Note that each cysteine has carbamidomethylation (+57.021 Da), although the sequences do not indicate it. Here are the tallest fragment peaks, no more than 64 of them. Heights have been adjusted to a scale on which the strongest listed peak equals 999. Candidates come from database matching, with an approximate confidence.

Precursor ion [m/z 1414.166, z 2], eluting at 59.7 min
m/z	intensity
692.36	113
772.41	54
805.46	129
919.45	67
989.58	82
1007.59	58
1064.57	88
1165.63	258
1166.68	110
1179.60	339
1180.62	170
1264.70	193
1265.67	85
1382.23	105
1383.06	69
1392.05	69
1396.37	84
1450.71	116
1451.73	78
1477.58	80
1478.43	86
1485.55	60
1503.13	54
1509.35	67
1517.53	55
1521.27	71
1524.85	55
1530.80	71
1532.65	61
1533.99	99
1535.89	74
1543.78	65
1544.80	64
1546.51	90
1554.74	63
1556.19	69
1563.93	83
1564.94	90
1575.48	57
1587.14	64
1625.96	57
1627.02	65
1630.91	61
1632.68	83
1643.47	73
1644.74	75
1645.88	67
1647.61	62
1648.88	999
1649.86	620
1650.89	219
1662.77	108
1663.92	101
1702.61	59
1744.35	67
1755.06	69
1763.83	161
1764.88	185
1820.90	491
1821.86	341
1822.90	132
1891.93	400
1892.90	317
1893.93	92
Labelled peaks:
  692.36 y8
  805.46 y9
  1165.63 y12
  1264.70 y13
  1450.71 y14
  1648.88 y16
  1820.90 y18
  1891.93 y19
  1007.59 b9
  1179.60 b11
  1662.77 b15
  1630.91 y16-H2O
  772.41 b7-NH3
  919.45 b8-NH3
  989.58 b9-H2O
  1644.74 b15-H2O
  1064.57 y11 or b10
  1763.83 y17 or b16
  1166.68 y12 iso1
  1180.62 b11 iso1
  1265.67 y13 iso1
  1451.73 y14 iso1
  1649.86 y16 iso1
  1663.92 b15 iso1
  1821.86 y18 iso1
  1892.90 y19 iso1
Match: TPEYNALFAGDPTWVTCVLGGTDASGK
How sure: 90%
Elemental formula: C125H187N31O42S
Calculated monoisotopic mass: 2826.3171 Da
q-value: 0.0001
Observed mass: 2826.317 Da

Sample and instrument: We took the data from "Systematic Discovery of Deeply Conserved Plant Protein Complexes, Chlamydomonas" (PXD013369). Sample organism: Chlamydomonas reinhardtii. The sample: run type: fraction series; material: whole cells; fraction: 50. The digestion used trypsin. Fragmentation by CID. Fragment masses are of low resolution, good to about 0.5 m/z.